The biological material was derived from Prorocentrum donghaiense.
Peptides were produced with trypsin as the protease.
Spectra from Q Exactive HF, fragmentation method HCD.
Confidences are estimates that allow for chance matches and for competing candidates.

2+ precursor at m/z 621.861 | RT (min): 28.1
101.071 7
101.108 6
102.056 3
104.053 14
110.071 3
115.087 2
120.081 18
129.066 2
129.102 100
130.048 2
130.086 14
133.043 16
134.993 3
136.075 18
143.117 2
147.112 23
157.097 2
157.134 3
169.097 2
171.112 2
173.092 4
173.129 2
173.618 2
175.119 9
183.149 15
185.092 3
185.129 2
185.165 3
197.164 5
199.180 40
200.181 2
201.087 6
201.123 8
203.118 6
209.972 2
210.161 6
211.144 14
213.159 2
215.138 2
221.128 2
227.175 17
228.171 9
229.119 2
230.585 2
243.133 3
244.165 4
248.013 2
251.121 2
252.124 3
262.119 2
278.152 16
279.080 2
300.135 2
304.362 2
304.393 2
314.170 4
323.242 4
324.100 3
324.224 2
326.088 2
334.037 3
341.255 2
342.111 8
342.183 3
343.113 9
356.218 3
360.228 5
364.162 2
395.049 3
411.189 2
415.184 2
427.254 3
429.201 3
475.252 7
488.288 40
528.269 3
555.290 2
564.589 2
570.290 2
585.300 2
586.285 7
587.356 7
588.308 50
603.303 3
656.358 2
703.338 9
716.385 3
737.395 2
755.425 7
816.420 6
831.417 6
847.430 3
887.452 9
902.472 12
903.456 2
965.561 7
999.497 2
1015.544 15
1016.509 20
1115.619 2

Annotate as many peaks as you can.
147.11 → y1
278.15 → y2
488.29 → y4
587.36 → y5
831.42 → y7
1015.54 → y9
228.17 → b2
341.26 → b3
656.36 → b6
755.43 → b7
965.56 → b9
129.10 → y1-H2O
130.09 → y1-NH3
210.16 → b2-H2O
211.14 → b2-NH3
323.24 → b3-H2O
324.22 → b3-NH3
101.11 → a1
314.17 → int LAE
342.18 → int PLM
415.18 → int AEDV
102.06 → E immonium
104.05 → M immonium

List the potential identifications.
KVLAEDVPLMK (confidence 99%)

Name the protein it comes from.
Thioredoxin domain-containing protein (PCOR1329_LOCUS60672, A0ABN9VS78, Prorocentrum cordatum), residues 478 to 488; it is shared, with other genes numbering 1.

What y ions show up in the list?
y1, y2, y4, y5, y7 and y9.